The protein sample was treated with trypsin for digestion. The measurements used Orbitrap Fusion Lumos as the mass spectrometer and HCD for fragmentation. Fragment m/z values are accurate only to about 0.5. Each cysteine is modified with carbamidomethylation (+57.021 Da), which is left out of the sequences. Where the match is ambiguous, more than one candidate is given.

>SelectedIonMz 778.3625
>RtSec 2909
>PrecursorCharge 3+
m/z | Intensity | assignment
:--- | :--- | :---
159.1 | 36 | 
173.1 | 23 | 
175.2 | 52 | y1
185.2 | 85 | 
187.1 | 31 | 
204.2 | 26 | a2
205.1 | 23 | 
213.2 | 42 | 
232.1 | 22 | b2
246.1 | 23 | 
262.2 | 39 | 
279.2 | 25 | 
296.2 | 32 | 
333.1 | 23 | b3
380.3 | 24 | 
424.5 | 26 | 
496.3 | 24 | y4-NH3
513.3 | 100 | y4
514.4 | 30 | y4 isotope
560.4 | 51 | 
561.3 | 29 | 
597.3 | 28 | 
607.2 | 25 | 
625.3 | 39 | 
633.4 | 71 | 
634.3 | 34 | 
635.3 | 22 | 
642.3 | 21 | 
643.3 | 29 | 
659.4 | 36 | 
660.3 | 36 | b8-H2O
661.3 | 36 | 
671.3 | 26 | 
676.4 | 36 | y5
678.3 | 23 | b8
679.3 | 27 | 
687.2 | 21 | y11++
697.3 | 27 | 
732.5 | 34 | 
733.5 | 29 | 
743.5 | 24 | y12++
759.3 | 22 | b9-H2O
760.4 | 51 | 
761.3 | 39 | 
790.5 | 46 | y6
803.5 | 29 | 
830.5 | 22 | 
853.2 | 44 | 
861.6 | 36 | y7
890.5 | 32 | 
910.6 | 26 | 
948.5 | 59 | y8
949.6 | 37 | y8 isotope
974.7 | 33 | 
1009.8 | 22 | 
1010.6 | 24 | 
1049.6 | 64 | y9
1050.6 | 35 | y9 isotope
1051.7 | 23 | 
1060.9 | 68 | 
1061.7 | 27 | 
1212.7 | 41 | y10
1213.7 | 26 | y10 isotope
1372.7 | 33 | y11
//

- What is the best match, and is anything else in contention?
  CATGGGSSVALCYTSANYPLQR
Probability correct: 99%

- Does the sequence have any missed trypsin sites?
  It has none.